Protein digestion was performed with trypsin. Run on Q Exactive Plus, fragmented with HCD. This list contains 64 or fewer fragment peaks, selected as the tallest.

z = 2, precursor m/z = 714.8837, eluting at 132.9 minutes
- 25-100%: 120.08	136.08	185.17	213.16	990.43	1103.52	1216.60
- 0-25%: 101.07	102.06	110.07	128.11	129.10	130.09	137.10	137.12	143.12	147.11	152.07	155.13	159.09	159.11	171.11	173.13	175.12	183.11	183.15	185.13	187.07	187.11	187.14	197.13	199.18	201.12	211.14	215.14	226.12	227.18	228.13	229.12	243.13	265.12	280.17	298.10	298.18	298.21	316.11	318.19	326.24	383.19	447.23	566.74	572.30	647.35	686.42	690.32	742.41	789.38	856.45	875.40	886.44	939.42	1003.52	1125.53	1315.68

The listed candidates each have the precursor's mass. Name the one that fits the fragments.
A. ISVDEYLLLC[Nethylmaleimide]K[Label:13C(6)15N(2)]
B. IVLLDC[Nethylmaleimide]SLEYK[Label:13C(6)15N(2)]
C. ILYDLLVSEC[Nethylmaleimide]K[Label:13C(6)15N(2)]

Option B, IVLLDC[Nethylmaleimide]SLEYK[Label:13C(6)15N(2)].

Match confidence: confident
Ion assignments:
- a2, 185.17
- b2, 213.16
- y9, 1216.60
- imm Y, 136.08
- y7, 990.43
- y8, 1103.52
- int(LL-CO), 199.18
- b3, 326.24
- int(LL), 227.18
- int(SL-CO), 173.13
- y1-H2O, 137.12
- y6, 875.40
- int(SL), 201.12
- imm E, 102.06
- y2, 318.19
- y1, 155.13
- int(LE-CO), 215.14
- int(LE), 243.13
- y10, 1315.68
- y3, 447.23
- int(LD), 229.12
- int(SL-H2O), 183.11
- y5, 647.35